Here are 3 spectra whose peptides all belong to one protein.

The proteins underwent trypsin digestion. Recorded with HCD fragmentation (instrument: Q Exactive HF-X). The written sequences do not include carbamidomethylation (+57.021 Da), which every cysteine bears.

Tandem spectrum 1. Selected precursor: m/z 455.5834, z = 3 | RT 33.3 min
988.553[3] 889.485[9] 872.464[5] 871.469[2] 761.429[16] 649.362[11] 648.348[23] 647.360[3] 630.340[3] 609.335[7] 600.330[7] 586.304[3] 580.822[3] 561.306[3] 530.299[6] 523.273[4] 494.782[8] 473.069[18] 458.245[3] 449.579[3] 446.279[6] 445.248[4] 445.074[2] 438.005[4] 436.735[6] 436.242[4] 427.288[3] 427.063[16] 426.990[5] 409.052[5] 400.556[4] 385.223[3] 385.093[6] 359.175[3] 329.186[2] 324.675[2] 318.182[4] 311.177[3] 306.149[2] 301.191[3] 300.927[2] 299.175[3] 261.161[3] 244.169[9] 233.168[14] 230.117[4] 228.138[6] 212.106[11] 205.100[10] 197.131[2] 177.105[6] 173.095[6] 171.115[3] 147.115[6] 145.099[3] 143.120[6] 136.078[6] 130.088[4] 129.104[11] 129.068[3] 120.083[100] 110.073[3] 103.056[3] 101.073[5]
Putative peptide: FGTAVQISDKGNK - 99%
Annotated peaks:
120.08 → immonium F
761.43 → y7
129.10 → y1-H2O
212.11 → internal GTA-H2O
205.10 → b2
889.49 → y8
494.78 → y9++
609.34 → y12++
600.33 → y12-H2O++
177.11 → a2
446.28 → y4
530.30 → y10++
147.12 → y1
173.10 → internal TA
436.74 → y8-NH3++
143.12 → internal AV-CO
228.14 → internal VQ
872.46 → y8-NH3
101.07 → immonium Q
445.25 → y8++
436.24 → y8-H2O++
318.18 → y3
230.12 → internal GTA
130.09 → y1-NH3
561.31 → y5
580.82 → y11++
449.58 → precursor-H2O+++
299.18 → internal AVQ
145.10 → internal TA-CO
586.30 → b6-H2O
171.12 → internal AV
359.18 → b4-H2O
988.55 → y9
458.25 → b5-H2O
311.18 → internal QIS-H2O
261.16 → y2
329.19 → internal QIS
306.15 → b3
324.68 → y6++
871.47 → y8-H2O

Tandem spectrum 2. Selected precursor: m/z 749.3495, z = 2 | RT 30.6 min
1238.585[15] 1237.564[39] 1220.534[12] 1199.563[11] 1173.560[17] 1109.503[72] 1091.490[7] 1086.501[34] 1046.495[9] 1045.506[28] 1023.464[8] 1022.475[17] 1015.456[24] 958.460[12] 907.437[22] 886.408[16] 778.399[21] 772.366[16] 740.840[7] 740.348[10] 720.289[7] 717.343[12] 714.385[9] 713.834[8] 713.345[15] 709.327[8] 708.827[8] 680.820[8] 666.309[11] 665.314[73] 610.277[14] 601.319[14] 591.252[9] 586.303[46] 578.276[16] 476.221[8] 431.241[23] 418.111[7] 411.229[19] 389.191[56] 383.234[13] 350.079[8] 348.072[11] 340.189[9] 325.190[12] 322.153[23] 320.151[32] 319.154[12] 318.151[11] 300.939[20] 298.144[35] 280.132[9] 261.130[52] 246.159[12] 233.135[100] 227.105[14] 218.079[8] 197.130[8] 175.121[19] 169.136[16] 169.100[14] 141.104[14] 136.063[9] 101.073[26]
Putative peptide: M[+15.9949]LQSDEISM[+15.9949]GQAR - 99%
Annotated peaks:
233.14 → a2
665.31 → y6
1109.50 → y10
389.19 → b3
261.13 → b2
1237.56 → y11
1045.51 → y10-CH4SO
101.07 → immonium Q
431.24 → y4
907.44 → y8
778.40 → y7
175.12 → y1
1022.48 → y9
1173.56 → y11-CH4SO
578.28 → y5
610.28 → y11-H2O++
717.34 → precursor-CH4SO++
325.19 → b3-CH4SO
1220.53 → y11-NH3
246.16 → y2
740.35 → precursor-H2O++
591.25 → b5
476.22 → b4
197.13 → b2-CH4SO
1091.49 → y10-H2O
720.29 → b6
740.84 → precursor-NH3++

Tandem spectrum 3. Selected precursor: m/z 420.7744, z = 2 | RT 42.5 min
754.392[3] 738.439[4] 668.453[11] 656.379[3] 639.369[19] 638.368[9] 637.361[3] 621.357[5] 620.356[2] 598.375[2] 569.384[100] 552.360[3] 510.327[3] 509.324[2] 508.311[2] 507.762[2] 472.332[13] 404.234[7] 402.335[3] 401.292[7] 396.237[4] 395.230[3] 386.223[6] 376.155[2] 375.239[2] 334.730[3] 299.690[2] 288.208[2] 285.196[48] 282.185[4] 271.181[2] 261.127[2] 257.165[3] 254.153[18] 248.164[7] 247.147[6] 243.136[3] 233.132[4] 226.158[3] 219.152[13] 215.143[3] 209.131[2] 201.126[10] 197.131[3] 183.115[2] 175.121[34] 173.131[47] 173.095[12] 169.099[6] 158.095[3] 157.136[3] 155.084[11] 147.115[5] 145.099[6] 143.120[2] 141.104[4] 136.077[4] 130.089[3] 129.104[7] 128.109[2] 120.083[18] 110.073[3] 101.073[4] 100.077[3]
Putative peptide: ATVPAIIR - 99%
Annotated peaks:
569.38 → y5
285.20 → y5++
173.13 → internal TV-CO
175.12 → y1
254.15 → b3-H2O
472.33 → y4
173.10 → b2
668.45 → y6
155.08 → b2-H2O
201.13 → internal TV
401.29 → y3
169.10 → internal PA
145.10 → a2
141.10 → internal PA-CO
282.19 → internal PAI
158.10 → y1-NH3
552.36 → y5-NH3
334.73 → y6++
197.13 → internal VP
288.21 → y2
271.18 → y2-NH3
183.12 → internal TV-H2O

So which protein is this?
ParB/RepB/Spo0J family partition protein (RAK27_13050, A0AAW9K135, Carnobacterium maltaromaticum).

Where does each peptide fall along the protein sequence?
ATVPAIIR (101-108), MLQSDEISMGQAR (179-191), FGTAVQISDKGNK (257-269).

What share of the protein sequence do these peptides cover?
Sequence coverage is 11% (34 of 297 residues).